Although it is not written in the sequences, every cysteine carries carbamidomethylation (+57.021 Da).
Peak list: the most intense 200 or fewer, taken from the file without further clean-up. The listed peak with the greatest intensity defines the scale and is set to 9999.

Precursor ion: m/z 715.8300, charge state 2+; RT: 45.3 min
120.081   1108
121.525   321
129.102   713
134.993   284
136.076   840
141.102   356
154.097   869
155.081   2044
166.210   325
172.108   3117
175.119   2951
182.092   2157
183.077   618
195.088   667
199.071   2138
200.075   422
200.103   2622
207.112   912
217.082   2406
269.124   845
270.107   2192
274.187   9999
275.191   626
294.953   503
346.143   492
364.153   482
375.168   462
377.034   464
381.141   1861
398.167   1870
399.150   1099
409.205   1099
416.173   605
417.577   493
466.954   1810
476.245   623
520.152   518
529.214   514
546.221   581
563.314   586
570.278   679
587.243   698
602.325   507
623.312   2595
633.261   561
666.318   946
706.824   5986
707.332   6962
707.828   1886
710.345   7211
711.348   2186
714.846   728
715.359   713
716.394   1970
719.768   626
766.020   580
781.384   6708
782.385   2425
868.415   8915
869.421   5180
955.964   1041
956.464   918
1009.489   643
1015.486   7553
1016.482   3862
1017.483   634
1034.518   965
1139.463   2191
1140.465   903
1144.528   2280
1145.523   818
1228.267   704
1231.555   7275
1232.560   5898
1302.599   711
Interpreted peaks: imm. F 120.081 | a2 172.108 | y1 175.119 | b2-H2O 182.092 | b2-NH3 183.077 | int SE-H2O 199.071 | int SE-H2O M+1 200.075 | b2 200.103 | int SE 217.082 | b3-H2O 269.124 | b3-NH3 270.107 | y2 274.187 | y2 M+1 275.191 | int SEF 364.153 | b4-H2O 398.167 | b4-NH3 399.150 | b4 416.173 | y4 476.245 | b5-NH3 546.221 | y5 623.312 | precursor-H2O++ 706.824 | precursor-H2O++ M+1 707.332 | precursor-H2O++ M+2 707.828 | y6 710.345 | y6 M+1 711.348 | y7 781.384 | y7 M+1 782.385 | y8 868.415 | y8 M+1 869.421 | y9 1015.486 | y9 M+1 1016.482 | y9 M+2 1017.483 | b11-H2O 1139.463 | b11-H2O M+1 1140.465 | y10 1144.528 | y10 M+1 1145.523 | y11 1231.555 | y11 M+1 1232.560 | y12 1302.599
Candidates, best first:
* QASEFSASFSDVR 99%
PTMs: none
Elemental formula: C61H91N17O23
Calculated monoisotopic mass: 1429.6474 Da
Backbone bonds with an ion: 11 of 12
Protein: Lariat debranching enzyme (DBR1, Q9UK59)
Protein positions: 457-469
Precursor neutral mass: 1429.645 Da

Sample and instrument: Organism(s): Homo sapiens. Peptide fragmentation: HCD.